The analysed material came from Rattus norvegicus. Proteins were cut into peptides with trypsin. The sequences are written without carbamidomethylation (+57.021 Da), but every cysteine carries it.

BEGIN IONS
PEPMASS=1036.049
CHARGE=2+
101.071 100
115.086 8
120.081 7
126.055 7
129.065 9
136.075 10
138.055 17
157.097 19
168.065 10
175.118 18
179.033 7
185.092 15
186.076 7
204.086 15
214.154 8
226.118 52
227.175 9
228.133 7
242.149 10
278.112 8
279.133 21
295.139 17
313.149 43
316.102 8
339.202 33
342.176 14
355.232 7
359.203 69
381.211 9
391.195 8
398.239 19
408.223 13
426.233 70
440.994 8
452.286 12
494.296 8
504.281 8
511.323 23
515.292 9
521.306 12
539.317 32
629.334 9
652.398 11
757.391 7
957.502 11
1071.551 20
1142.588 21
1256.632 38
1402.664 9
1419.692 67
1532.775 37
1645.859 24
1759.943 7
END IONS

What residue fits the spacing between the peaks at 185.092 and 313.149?
Observed 128.057, residue mass 128.059, matched to glutamine (Q).

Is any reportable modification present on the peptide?
Nope.

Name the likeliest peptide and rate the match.
SPQLLIYNANSLQNGVPSR (0.99)

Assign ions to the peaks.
{"101.071": "imm Q", "136.075": "imm Y", "157.097": "a2", "175.118": "y1", "185.092": "b2", "214.154": "int(QL-CO)", "226.118": "int(PQ)", "227.175": "int(LL)", "242.149": "int(QL)", "278.112": "int(YN)", "295.139": "b3-H2O", "313.149": "b3", "339.202": "int(PQL)", "342.176": "y3-NH3", "355.232": "int(QLL)", "359.203": "y3", "391.195": "int(IYN)", "398.239": "a4", "408.223": "b4-H2O", "426.233": "b4", "452.286": "int(PQLL)", "504.281": "int(LIYN)", "511.323": "a5", "515.292": "y5", "521.306": "b5-H2O", "539.317": "b5", "629.334": "y6", "652.398": "b6", "757.391": "y7", "957.502": "y9", "1071.551": "y10", "1142.588": "y11", "1256.632": "y12", "1402.664": "y13-NH3", "1419.692": "y13", "1532.775": "y14", "1645.859": "y15"}

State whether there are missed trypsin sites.
Zero missed sites.

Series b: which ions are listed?
b2, b3, b4, b5 and b6.